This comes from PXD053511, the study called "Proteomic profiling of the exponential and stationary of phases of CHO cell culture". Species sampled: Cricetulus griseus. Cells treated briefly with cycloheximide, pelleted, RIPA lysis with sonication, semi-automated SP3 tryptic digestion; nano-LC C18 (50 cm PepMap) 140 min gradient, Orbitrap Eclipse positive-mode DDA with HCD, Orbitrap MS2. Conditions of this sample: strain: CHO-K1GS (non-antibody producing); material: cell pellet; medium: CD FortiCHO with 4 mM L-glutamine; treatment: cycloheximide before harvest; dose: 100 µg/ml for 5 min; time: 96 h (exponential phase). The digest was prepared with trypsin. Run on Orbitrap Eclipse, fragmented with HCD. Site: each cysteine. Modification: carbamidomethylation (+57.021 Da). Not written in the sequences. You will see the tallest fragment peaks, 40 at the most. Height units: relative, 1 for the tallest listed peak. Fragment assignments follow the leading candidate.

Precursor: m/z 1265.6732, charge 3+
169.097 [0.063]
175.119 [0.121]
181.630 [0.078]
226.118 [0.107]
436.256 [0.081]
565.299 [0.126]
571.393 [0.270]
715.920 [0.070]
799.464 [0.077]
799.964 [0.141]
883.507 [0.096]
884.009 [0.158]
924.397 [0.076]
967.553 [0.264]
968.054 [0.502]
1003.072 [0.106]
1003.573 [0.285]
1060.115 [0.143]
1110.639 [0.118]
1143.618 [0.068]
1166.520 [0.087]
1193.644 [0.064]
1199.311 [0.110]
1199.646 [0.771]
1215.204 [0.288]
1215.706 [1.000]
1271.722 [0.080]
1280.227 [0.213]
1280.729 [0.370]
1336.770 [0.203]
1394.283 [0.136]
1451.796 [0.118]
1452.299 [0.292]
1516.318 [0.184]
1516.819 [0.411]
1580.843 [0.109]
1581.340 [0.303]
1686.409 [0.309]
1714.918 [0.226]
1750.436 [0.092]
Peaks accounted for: 175.119: y1 | 571.393: y5 | 799.464: y15^2+ | 799.964: y15^2+ isotope | 883.507: y17^2+ | 884.009: y17^2+ isotope | 967.553: y19^2+ | 968.054: y19^2+ isotope | 1003.072: y20^2+ | 1215.204: y24^2+
Sequences that fit:
  EAPAGPLEEDDLEPLTLAPAPAPAPAPRPPQDLIGLR (confidence 60%)
  anything else (confidence 40%)
Measured neutral mass: 3793.998 Da